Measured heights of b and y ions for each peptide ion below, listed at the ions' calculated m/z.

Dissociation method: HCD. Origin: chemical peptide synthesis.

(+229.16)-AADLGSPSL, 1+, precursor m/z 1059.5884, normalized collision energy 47
132.10(1) [y1];
219.13(5) [y2];
301.21(55) [b1];
316.19(3) [y3];
372.24(27) [b2];
487.27(100) [b3];
600.36(6) [b4];
657.38(4) [b5]

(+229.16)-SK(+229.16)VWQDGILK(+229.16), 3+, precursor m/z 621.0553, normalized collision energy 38
317.20(7) [b1];
337.73(18) [b2++];
376.28(49) [y1];
387.27(33) [b3++];
480.31(38) [b4++];
489.36(53) [y2];
544.34(30) [b5++];
601.85(100) [b6++];
602.44(6) [y3];
630.36(48) [b7++];
659.47(66) [y4];
674.46(8) [b2];
686.90(23) [b8++];
743.45(11) [b9++];
772.98(3) [y9++];
774.49(27) [y5];
902.55(11) [y6];
959.61(2) [b4];
1087.67(2) [b5];
1088.63(10) [y7];
1187.70(4) [y8];
1202.69(4) [b6];
1259.71(2) [b7];
1372.80(1) [b8];
1485.88(1) [b9]

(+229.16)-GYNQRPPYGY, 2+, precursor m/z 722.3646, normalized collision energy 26
182.08(3) [y1];
287.19(9) [b1];
424.73(17) [b5++];
450.26(6) [b2];
499.22(7) [y4];
564.30(10) [b3];
596.27(100) [y5];
603.32(18) [b8++];
631.83(23) [b9++];
692.36(12) [b4];
752.37(7) [y6];
848.46(39) [b5];
880.43(6) [y7];
994.47(11) [y8];
1157.54(7) [y9]

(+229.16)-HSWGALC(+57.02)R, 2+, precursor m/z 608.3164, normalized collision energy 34
175.12(86) [y1];
335.15(9) [y2];
349.18(13) [b4++];
367.23(79) [b1];
384.70(29) [b5++];
441.25(13) [b6++];
454.26(30) [b2];
521.26(10) [b7++];
576.29(45) [y5];
640.34(13) [b3];
697.36(14) [b4];
762.37(33) [y6];
768.40(48) [b5];
849.40(100) [y7];
881.48(37) [b6];
1041.51(17) [b7]

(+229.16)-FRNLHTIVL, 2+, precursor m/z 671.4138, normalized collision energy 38
132.10(1) [y1];
231.17(8) [y2];
377.24(1) [b1];
380.74(4) [b4++];
449.27(55) [b5++];
499.79(100) [b6++];
533.34(16) [b2];
556.33(69) [b7++];
605.87(29) [b8++];
647.38(4) [b3];
760.47(5) [b4];
897.53(6) [b5];
998.57(4) [b6];
1111.66(1) [b7]

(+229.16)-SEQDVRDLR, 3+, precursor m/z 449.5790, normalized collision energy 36
175.12(23) [y1];
280.17(3) [y4++];
288.20(100) [y2];
317.20(9) [b1];
329.70(93) [y5++];
403.23(14) [y3];
446.24(20) [b2];
451.25(3) [y7++];
472.75(7) [b6++];
530.27(25) [b7++];
574.30(15) [b3];
586.81(3) [b8++];
689.33(88) [b4]

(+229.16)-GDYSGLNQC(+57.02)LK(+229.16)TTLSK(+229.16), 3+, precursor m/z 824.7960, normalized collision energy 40
287.19(10) [b1];
376.28(51) [y1];
402.22(100) [b2];
463.31(57) [y2];
565.28(23) [b3];
568.38(17) [y6++];
576.39(23) [y3];
624.92(9) [y7++];
652.31(25) [b4];
677.44(33) [y4];
704.93(9) [y8++];
709.34(45) [b5];
778.49(49) [y5];
822.42(35) [b6];
825.98(8) [y10++];
847.95(19) [b11++];
882.53(4) [y11++];
898.47(7) [b12++];
911.04(6) [y12++];
936.46(35) [b7];
949.00(7) [b13++];
1005.54(4) [b14++];
1036.08(15) [y14++];
1049.06(7) [b15++];
1064.52(16) [b8];
1224.55(17) [b9];
1248.83(5) [y7];
1337.64(12) [b10];
1408.86(4) [y8]

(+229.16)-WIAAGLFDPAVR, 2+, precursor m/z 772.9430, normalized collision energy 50
175.12(100) [y1];
274.19(9) [y2];
345.22(4) [y3];
416.25(50) [b1];
442.28(87) [y4];
529.33(17) [b2];
600.37(12) [b3];
671.41(6) [b4];
728.43(12) [b5];
841.51(2) [b6]

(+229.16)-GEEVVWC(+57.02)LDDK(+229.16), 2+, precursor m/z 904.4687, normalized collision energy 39
287.19(10) [b1];
376.28(96) [y1];
416.23(28) [b2];
491.30(48) [y2];
545.28(100) [b3];
606.33(18) [y3];
644.35(91) [b4];
719.41(14) [y4];
743.41(68) [b5];
879.44(23) [y5];
929.49(15) [b6];
1065.52(27) [y6];
1089.52(11) [b7];
1164.59(11) [y7];
1202.61(4) [b8];
1263.66(3) [y8];
1317.63(7) [b9];
1432.66(6) [b10]

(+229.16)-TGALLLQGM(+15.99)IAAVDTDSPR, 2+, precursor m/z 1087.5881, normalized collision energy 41
175.12(25) [y1];
272.17(26) [y2];
331.22(15) [b1];
359.20(100) [y3];
388.24(25) [b2];
459.28(85) [b3];
474.23(11) [y4];
572.36(96) [b4];
575.28(64) [y5];
685.44(70) [b5];
690.31(7) [y6];
789.37(4) [y7];
798.53(27) [b6];
860.41(6) [y8];
926.59(14) [b7];
931.45(7) [y9];
983.61(11) [b8];
1044.53(5) [y10]

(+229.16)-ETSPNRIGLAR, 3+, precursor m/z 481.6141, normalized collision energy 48
175.12(100) [y1];
246.16(13) [y2];
343.23(3) [y6++];
359.21(39) [b1];
400.25(3) [y7++];
416.26(60) [y4];
448.77(5) [y8++];
457.75(17) [b6++];
460.26(42) [b2];
492.29(5) [y9++];
514.29(1) [b7++];
529.35(22) [y5];
542.81(15) [y10++];
547.29(50) [b3];
599.34(3) [b9++];
758.39(6) [b5];
1084.59(2) [b8]

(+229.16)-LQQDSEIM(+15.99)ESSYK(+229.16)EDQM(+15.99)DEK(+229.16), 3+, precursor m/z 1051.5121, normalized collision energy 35
343.25(58) [b1];
376.28(46) [y1];
471.31(47) [b2];
505.32(100) [y2];
599.37(22) [b3];
620.35(20) [y3];
714.40(93) [b4];
748.89(3) [y8++];
767.38(2) [y4];
801.43(17) [b5];
830.42(7) [y9++];
873.93(3) [y10++];
895.44(11) [y5];
917.45(6) [y11++];
930.47(67) [b6];
981.97(2) [y12++];
1007.51(7) [b13++];
1010.47(7) [y6];
1043.56(39) [b7];
1072.04(3) [b14++];
1129.55(13) [b15++];
1139.51(7) [y7];
1190.59(4) [b8];
1193.58(2) [b16++];
1319.64(6) [b9];
1324.61(6) [b18++];
1406.67(3) [b10]

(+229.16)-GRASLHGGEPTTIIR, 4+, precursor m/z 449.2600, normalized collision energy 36
175.12(100) [y1];
222.15(3) [b2++];
284.51(34) [b6+++];
288.20(21) [y2];
301.18(12) [b4++];
303.51(10) [b7+++];
322.52(18) [b8+++];
357.73(44) [b5++];
365.54(8) [b9+++];
397.89(8) [b10+++];
401.29(20) [y3];
426.26(31) [b6++];
454.77(27) [b7++];
483.28(45) [b8++];
502.33(46) [y4];
547.80(41) [b9++];
601.36(4) [b4];
603.38(34) [y5];
700.44(21) [y6];
714.45(5) [b5]

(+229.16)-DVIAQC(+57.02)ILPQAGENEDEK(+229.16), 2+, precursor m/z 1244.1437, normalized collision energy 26
345.20(10) [b1];
376.28(11) [y1];
444.27(13) [b2];
505.32(27) [y2];
557.35(29) [b3];
620.35(6) [y3];
628.39(18) [b4];
673.33(3) [y10++];
749.39(3) [y4];
756.45(25) [b5];
863.43(9) [y5];
916.48(18) [b6];
992.47(2) [y6];
1029.56(36) [b7];
1049.49(14) [y7];
1120.53(10) [y8];
1142.64(100) [b8];
1345.64(84) [y10];
1367.76(6) [b10];
1438.79(4) [b11];
1458.73(16) [y11];
1571.81(4) [y12];
1731.84(2) [y13];
1859.90(2) [y14]